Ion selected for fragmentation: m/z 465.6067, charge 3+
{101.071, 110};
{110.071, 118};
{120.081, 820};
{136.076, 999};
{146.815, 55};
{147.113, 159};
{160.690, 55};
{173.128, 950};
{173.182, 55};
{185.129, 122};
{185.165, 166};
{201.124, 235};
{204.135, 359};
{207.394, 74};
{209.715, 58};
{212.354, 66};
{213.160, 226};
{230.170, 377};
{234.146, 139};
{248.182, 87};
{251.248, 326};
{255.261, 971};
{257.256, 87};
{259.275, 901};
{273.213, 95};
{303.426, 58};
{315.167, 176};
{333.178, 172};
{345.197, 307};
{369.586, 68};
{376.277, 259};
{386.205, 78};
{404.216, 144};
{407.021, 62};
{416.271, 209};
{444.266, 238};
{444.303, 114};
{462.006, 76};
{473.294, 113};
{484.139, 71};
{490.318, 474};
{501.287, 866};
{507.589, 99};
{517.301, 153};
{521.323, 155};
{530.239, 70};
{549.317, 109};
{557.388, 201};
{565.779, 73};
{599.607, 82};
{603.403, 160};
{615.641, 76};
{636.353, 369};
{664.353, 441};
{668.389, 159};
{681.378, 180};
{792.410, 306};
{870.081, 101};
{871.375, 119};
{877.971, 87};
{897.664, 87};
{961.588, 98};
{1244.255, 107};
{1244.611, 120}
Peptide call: (+229.16)-DVGYQLNK(+229.16)
Certainty: very high, 99%
Modifications: a TMT 6/10/11-plex tag on the N-terminus and a TMT 6/10/11-plex tag on K8; Chemical formula: C57[13C]8H105N13[15N]2O18; Calculated mass: 1393.7971 Da; Precursor error: +0.8 ppm; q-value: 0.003
Ions assigned: imm Q = 101.071; imm Y = 136.076; intact tag = 230.170; b1 = 345.197; y1 = 376.277; a2 = 416.271; b2 = 444.266; a3 = 473.294; y2 = 490.318; b3 = 501.287; y7-17^2+ = 517.301; y3 = 603.403; a4 = 636.353; b4 = 664.353; b5 = 792.410

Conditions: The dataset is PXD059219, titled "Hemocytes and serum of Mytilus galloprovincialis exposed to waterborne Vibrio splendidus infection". The biological source of the sample is Mytilus galloprovincialis. Mediterranean mussels were challenged with waterborne Vibrio splendidus for 24 hours and hemolymph proteomes were compared with unchallenged controls. Hemocytes and serum were analysed separately, each as a TMT 10-plex of 5 control and 5 infected pools, fractionated into 8 high-pH fractions. Proteins were subjected to digestion with trypsin. The mass spectrometer used for acquisition was LTQ Orbitrap Elite.